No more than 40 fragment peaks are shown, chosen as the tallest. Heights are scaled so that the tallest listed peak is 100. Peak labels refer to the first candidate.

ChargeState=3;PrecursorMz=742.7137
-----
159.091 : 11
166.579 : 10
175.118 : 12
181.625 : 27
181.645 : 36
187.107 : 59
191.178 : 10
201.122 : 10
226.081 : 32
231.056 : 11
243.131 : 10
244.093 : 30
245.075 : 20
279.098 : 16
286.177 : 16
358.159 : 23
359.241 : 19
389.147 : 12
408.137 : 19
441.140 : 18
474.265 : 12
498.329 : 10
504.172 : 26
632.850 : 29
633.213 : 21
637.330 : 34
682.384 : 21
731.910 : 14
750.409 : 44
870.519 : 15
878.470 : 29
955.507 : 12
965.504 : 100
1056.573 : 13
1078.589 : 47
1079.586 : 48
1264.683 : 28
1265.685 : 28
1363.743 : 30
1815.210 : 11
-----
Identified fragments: 175.118 is y1, 359.241 is y3, 474.265 is y4, 637.330 is y5, 750.409 is y6, 878.470 is y7, 965.504 is y8, 1078.589 is y9, 1264.683 is y10, 632.850 is y10(2+), 1363.743 is y11, 682.384 is y11(2+), 731.910 is y12(2+), 244.093 is b2, 226.081 is b2-18, 389.147 is b3-18, 504.172 is b4-18, 633.213 is b5-18, 201.122 is IS internal, 245.075 is DE internal, 279.098 is YD internal, 286.177 is VK[Carboxymethyl] internal, 358.159 is DEL internal, 408.137 is YDE internal, 498.329 is LVVK[Carboxymethyl] internal, 1079.586 is y9 M+1, 1265.685 is y10 M+1
Match: ENYDELVVK[Carboxymethyl]ISQLYDIAR
Posterior probability: 75%
Could also be: other - 25%

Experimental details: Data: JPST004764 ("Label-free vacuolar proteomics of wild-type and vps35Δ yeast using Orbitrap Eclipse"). Sample origin: Saccharomyces cerevisiae. Sample details: strain: BY4741; material: isolated vacuoles; genotype: vps35 deletion; time: stationary phase. The peptides result from digestion with trypsin. Mass spectrometer Orbitrap Eclipse, fragmentation HCD.